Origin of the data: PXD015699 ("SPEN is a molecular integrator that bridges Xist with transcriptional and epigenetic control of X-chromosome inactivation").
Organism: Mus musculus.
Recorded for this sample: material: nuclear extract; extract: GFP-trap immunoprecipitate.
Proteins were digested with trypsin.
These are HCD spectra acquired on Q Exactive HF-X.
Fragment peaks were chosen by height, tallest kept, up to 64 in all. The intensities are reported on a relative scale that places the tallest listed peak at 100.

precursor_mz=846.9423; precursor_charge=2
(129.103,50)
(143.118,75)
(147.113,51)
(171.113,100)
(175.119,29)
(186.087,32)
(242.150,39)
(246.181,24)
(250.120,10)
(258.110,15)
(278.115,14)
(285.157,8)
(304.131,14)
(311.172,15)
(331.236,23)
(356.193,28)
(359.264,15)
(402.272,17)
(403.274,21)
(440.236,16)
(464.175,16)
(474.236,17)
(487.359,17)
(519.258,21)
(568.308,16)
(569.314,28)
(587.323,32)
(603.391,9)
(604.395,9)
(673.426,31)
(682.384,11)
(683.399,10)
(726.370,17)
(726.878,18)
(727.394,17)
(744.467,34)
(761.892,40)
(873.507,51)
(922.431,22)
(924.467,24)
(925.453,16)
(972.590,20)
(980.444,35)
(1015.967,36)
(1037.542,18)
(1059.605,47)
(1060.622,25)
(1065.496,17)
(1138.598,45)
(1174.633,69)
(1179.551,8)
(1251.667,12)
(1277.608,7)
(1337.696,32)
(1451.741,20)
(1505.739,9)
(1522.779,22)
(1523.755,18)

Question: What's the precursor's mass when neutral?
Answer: Result 1691.870 Da; calc: (m/z − 1.00728) × 2.

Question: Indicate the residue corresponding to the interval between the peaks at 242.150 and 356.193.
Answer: With a residue mass of 114.043, asparagine (N) matches the gap of 114.043.

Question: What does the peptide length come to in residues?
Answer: Peptide length = 16 residues.

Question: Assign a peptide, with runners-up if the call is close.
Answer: AVANYDSVEAGEKLVK
Confidence: secure
Competing matches: none close

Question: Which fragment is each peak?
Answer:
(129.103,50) y1-H2O
(143.118,75) a2
(147.113,51) y1
(171.113,100) b2
(175.119,29) unknown
(186.087,32) int. AN
(242.150,39) b3
(246.181,24) y2
(250.120,10) int. NY-CO
(258.110,15) int. EAG
(278.115,14) int. NY
(285.157,8) int. VAN
(304.131,14) unknown
(311.172,15) unknown
(331.236,23) unknown
(356.193,28) b4
(359.264,15) y3
(402.272,17) unknown
(403.274,21) unknown
(440.236,16) unknown
(464.175,16) int. ANYD
(474.236,17) unknown
(487.359,17) y4
(519.258,21) b5
(568.308,16) unknown
(569.314,28) unknown
(587.323,32) unknown
(603.391,9) unknown
(604.395,9) unknown
(673.426,31) y6
(682.384,11) unknown
(683.399,10) unknown
(726.370,17) y13++
(726.878,18) y13++ isotope
(727.394,17) unknown
(744.467,34) y7
(761.892,40) y14++
(873.507,51) y8
(922.431,22) unknown
(924.467,24) unknown
(925.453,16) unknown
(972.590,20) unknown
(980.444,35) unknown
(1015.967,36) unknown
(1037.542,18) unknown
(1059.605,47) y10
(1060.622,25) unknown
(1065.496,17) unknown
(1138.598,45) unknown
(1174.633,69) y11
(1179.551,8) unknown
(1251.667,12) unknown
(1277.608,7) unknown
(1337.696,32) y12
(1451.741,20) y13
(1505.739,9) y14-NH3
(1522.779,22) y14
(1523.755,18) unknown

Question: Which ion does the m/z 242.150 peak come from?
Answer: The peak at m/z 242.150 belongs to b3, i.e. the first 3 residues (AVA), charge 1+.